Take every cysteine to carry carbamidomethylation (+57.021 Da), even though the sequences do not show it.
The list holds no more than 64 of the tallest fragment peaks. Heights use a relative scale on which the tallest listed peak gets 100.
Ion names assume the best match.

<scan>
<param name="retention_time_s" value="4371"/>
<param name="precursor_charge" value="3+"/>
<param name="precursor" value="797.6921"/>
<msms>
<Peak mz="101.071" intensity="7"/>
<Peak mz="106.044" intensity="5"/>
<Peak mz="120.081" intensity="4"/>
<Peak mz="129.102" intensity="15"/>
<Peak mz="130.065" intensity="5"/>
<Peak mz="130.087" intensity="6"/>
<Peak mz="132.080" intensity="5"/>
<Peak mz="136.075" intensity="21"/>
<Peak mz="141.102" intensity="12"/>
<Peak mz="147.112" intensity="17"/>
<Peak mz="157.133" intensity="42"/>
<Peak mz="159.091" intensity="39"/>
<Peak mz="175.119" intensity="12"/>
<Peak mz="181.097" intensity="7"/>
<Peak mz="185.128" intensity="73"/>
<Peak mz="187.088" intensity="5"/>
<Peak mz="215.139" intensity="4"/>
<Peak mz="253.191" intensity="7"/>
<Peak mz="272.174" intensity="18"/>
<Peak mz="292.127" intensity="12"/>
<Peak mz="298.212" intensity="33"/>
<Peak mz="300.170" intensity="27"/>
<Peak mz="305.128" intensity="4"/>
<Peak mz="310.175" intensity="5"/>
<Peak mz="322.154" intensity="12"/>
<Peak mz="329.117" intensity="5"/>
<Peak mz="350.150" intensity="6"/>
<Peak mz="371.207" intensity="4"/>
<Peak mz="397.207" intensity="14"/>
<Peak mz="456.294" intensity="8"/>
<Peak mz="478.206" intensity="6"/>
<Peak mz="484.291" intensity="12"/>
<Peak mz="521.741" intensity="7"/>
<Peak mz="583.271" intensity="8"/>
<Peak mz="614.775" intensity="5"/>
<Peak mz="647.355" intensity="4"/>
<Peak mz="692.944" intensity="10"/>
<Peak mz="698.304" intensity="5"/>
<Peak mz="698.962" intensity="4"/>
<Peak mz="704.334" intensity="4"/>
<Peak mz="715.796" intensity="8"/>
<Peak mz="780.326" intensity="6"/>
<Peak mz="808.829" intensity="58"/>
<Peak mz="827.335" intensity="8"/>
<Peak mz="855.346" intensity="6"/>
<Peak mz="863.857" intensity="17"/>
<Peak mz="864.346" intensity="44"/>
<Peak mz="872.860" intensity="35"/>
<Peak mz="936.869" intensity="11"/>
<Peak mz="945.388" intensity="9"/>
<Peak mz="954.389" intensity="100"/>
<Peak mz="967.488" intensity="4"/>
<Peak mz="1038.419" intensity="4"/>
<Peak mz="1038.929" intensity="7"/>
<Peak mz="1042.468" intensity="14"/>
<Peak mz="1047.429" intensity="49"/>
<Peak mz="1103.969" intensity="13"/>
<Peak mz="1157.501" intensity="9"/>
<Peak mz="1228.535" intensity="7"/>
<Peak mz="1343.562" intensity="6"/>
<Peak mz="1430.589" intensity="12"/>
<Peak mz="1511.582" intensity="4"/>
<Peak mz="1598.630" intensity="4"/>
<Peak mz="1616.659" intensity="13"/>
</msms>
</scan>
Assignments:
- 147.112: y1 +K
- 310.175: y2 +Y
- 397.207: y3 +S
- 583.271: y5 +AD
- 698.304: y6 +D
- 827.335: y7 +E
- 1042.468: y9 +SK
- 521.741: y9++
- 1157.501: y10 +D
- 1228.535: y11 +A
- 614.775: y11++
- 1343.562: y12 +D
- 1430.589: y13 +S
- 715.796: y13++
- 780.326: y14++ +E
- 1616.659: y15 +G
- 808.829: y15++
- 872.860: y16++ +Q
- 954.389: y17++ +Y
- 1047.429: y18++ +W
- 1103.969: y19++ +L
- 185.128: b2 +AL
- 298.212: b3 +L
- 484.291: b4 +W
- 647.355: b5 +Y
- 129.102: y1-H2O
- 130.087: y1-NH3
- 1598.630: y15-H2O
- 863.857: y16-H2O++
- 864.346: y16-NH3++
- 945.388: y17-H2O++
- 1038.419: y18-H2O++
- 1038.929: y18-NH3++
- 157.133: a2
- 456.294: a4
- 272.174: int(LW-CO)
- 292.127: int(YQ)
- 300.170: int(LW)
- 322.154: int(WY-CO)
- 350.150: int(WY)
- 478.206: int(WYQ)
- 101.071: Q immonium
- 136.075: Y immonium
- 159.091: W immonium
Assignment: ALLWYQGESDADSKEDADSYK (prob. 99%)
Modified residues: none | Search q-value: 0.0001 | Precursor neutral mass: 2390.054 Da | Order not fixed by the main ion series: A1-L2, S13-K14, A17-D18

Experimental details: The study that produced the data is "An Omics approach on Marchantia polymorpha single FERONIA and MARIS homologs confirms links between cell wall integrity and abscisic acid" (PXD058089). Sample organism: Marchantia polymorpha. Sample conditions: run type: fraction series; material: thallus with rhizoids; pooled conditions: Tak-1, Tak-2, Mpfer-1, Mpmri-1; extract: strong cation exchange fractionation; fraction: SCX fraction 6. The sample was digested using trypsin. Spectra from Q Exactive Plus, fragmentation method HCD.